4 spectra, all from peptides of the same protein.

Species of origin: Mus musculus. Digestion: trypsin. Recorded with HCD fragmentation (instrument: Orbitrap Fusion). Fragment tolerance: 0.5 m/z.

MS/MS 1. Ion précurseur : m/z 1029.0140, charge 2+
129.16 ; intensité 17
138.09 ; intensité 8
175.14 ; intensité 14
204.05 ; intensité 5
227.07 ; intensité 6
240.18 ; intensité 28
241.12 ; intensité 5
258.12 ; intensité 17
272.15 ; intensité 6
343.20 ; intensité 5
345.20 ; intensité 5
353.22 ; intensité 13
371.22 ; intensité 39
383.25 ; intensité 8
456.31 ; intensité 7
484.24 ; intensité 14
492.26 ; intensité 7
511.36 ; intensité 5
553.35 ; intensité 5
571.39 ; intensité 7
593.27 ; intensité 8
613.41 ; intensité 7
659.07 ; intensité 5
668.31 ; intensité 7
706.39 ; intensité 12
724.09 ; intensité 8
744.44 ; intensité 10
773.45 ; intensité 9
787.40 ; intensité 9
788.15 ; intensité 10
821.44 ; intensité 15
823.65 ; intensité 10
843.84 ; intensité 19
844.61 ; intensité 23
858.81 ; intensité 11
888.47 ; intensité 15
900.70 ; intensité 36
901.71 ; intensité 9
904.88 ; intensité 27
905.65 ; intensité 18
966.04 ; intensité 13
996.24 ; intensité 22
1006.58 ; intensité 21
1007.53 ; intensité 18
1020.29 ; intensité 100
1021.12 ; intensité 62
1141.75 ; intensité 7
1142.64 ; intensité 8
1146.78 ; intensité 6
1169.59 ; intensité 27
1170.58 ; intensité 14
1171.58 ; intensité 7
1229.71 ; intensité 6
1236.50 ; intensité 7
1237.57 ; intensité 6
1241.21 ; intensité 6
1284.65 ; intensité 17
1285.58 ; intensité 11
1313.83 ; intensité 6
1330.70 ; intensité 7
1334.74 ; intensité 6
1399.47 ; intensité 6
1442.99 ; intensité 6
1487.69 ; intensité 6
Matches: {"EKILSSDDYGKDLTSVMR": 0.99}
Peak assignments: 175.14 = y1, 240.18 = b2-H2O, 258.12 = b2, 343.20 = a3, 353.22 = b3-H2O, 371.22 = b3, 456.31 = a4, 484.24 = b4, 492.26 = y4, 553.35 = b5-H2O, 571.39 = b5, 593.27 = y5, 706.39 = y6, 773.45 = b7, 787.40 = y14++, 821.44 = y7, 843.84 = y15++, 888.47 = b8, 900.70 = y16++, 1006.58 = y9, 1020.29 = parent-H2O++, 1169.59 = y10, 1170.58 = y10 iso1, 1236.50 = b11, 1237.57 = b11 iso1, 1284.65 = y11, 1285.58 = y11 iso1, 1334.74 = b12-NH3

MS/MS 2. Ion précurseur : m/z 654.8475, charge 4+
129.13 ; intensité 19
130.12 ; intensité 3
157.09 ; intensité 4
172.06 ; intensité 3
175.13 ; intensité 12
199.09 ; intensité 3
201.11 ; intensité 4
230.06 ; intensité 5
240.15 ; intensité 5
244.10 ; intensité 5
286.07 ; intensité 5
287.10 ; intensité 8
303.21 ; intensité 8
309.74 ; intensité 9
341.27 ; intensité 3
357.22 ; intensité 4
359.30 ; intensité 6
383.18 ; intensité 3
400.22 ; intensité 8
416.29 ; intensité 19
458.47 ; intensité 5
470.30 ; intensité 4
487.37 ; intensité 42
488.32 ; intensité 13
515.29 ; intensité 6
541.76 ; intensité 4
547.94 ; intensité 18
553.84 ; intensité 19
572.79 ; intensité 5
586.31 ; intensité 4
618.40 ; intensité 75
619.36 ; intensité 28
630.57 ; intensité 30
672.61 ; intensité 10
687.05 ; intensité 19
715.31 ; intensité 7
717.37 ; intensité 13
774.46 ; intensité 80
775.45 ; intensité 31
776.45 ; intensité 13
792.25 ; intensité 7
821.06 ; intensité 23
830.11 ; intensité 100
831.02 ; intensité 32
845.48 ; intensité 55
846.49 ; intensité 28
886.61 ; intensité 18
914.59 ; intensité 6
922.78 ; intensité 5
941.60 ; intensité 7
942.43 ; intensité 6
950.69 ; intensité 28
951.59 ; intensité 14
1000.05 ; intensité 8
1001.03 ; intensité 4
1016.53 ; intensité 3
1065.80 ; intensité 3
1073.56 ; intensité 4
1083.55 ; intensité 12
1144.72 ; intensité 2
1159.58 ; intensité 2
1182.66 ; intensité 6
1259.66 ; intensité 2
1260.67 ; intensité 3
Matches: {"EKTKVIESTQDLGNDLAGVMALQR": 0.98}
Peak assignments: 157.09 = y1-H2O, 175.13 = y1, 240.15 = b2-H2O, 303.21 = y2, 309.74 = y5++, 416.29 = y3, 487.37 = y4, 488.32 = y4 iso1, 553.84 = b15+++, 572.79 = b10++, 586.31 = b5, 618.40 = y5, 619.36 = y5 iso1, 630.57 = b11++, 687.05 = b12++, 715.31 = b13++, 717.37 = y6, 774.46 = y7, 775.45 = y7 iso1, 821.06 = b15-H2O++, 830.11 = b15++, 845.48 = y8, 846.49 = y8 iso1, 886.61 = b16++, 950.69 = b18++, 1000.05 = b19++, 1073.56 = y10, 1144.72 = b10, 1259.66 = b11

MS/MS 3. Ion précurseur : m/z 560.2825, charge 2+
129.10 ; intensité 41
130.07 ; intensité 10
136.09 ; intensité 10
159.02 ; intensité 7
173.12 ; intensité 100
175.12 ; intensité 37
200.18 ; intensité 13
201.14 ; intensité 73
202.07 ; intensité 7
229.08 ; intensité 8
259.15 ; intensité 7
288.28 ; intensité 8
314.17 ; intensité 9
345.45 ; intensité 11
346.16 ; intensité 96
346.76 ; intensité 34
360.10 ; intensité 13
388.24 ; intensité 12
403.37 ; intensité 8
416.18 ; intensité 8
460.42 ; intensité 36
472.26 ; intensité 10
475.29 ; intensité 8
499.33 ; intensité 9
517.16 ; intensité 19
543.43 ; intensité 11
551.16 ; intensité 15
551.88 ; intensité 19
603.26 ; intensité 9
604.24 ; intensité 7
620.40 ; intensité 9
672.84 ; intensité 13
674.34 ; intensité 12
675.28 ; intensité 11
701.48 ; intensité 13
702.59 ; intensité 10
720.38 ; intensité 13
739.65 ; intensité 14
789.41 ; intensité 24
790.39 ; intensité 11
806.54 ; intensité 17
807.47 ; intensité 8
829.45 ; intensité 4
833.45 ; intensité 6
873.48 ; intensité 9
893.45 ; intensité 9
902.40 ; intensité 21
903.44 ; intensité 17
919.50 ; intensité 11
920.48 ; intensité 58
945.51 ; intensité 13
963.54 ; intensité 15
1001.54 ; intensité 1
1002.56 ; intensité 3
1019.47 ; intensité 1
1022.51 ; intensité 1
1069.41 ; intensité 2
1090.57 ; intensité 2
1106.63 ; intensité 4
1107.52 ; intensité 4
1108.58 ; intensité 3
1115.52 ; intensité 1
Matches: {"SLLDACEGRR": 0.99}
Peak assignments: 173.12 = a2, 175.12 = y1, 201.14 = b2, 314.17 = b3, 346.16 = y6++, 388.24 = y3, 460.42 = y8++, 499.33 = y4-H2O, 517.16 = y4, 551.16 = parent-H2O++, 603.26 = b6, 620.40 = y5, 674.34 = y6-NH3, 789.41 = b8, 790.39 = b8 iso1, 806.54 = y7, 807.47 = y7 iso1, 902.40 = y8-NH3, 919.50 = y8, 945.51 = b9

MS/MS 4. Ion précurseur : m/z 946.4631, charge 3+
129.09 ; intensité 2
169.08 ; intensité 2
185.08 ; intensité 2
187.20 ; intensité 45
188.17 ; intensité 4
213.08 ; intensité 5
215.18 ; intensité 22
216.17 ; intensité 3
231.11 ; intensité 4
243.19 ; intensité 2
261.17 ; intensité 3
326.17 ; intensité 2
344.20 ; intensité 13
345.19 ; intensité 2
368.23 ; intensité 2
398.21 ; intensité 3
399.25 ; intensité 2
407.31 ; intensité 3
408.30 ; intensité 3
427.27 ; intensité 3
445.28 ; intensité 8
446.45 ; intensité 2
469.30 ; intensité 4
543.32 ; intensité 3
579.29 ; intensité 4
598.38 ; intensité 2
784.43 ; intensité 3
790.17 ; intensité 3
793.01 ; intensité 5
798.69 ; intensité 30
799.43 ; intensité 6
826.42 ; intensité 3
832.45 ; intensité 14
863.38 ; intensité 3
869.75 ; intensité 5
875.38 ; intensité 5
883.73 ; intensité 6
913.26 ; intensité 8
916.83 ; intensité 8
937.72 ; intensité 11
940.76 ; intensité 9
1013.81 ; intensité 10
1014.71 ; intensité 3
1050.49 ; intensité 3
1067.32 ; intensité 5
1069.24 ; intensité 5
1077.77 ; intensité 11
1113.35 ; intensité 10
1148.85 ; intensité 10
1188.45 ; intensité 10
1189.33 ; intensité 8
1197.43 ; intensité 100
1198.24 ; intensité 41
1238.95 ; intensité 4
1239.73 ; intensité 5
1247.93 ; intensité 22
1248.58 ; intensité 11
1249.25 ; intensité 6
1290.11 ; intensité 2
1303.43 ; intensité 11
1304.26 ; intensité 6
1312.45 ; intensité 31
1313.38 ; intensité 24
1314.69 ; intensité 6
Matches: {"TLETPAAQMEGFLNRKHEWEAHNK": 0.99}
Peak assignments: 129.09 = y1-H2O, 187.20 = a2, 215.18 = b2, 243.19 = y2-H2O, 261.17 = y2, 344.20 = b3, 398.21 = y3, 427.27 = b4-H2O, 445.28 = b4, 446.45 = b4 iso1, 469.30 = y4, 598.38 = y5, 784.43 = y6, 798.69 = y20+++, 832.45 = y21+++, 883.73 = y14++, 940.76 = parent-H2O+++, 1013.81 = y16++, 1050.49 = y8, 1077.77 = y17++, 1113.35 = y18++, 1148.85 = y19++, 1188.45 = y20-H2O++ or y20-NH3++, 1197.43 = y20++, 1247.93 = y21++, 1303.43 = y22-H2O++, 1312.45 = y22++

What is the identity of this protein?
Spectrin beta chain, non-erythrocytic 1 (Sptbn1, Q62261).